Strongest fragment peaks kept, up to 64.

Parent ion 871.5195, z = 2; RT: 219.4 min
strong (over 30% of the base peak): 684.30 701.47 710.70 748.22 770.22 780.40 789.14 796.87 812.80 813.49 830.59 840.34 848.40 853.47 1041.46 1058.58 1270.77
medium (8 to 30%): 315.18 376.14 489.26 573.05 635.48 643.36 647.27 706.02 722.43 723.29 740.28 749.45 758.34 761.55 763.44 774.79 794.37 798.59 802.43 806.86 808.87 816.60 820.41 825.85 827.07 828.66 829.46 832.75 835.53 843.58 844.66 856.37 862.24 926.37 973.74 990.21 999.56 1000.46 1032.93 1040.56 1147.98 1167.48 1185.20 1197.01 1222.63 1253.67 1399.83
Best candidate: [+229.1629]-LEPDELDLVLK[+229.1629]
ID confidence: 0.99
Other possibilities: none
Mods: a TMT 6/10/11-plex tag on the N-terminus and a TMT 6/10/11-plex tag on K11
Molecular formula: C74[13C]8H138N14[15N]2O24
Error: -2.0 ppm
Intensity explained: 26%
Bond coverage: 8 of 10
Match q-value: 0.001
Observed mass: 1741.024 Da
Order not fixed by the main ion series: P3-D4, L8-V9
Peak assignments: 315.18 = a1+ | 376.14 = y1+ | 489.26 = y2+ | 684.30 = b4+ | 701.47 = y4+ | 798.59 = y5-H2O+ | 813.49 = b5+ | 816.60 = y5+ | 926.37 = b6+ | 1040.56 = y7-H2O+ | 1041.46 = b7+ | 1058.58 = y7+ | 1253.67 = b9+ | 1270.77 = y9+ | 1399.83 = y10+

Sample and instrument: The sample originates from Rattus norvegicus. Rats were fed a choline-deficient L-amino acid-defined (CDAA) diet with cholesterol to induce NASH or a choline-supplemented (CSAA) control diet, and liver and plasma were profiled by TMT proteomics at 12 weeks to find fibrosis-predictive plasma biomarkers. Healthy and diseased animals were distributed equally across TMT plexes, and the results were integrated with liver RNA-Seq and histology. Experimental condition: strain: Han Wistar (RjHan:WI); time: 12 weeks on diet; diet: CDAA and CSAA animals mixed in one TMT plex. enzyme=trypsin. The spectra come from Orbitrap Fusion Lumos, and fragmentation was by CID. Fragment masses are of low resolution, good to about 0.5 m/z.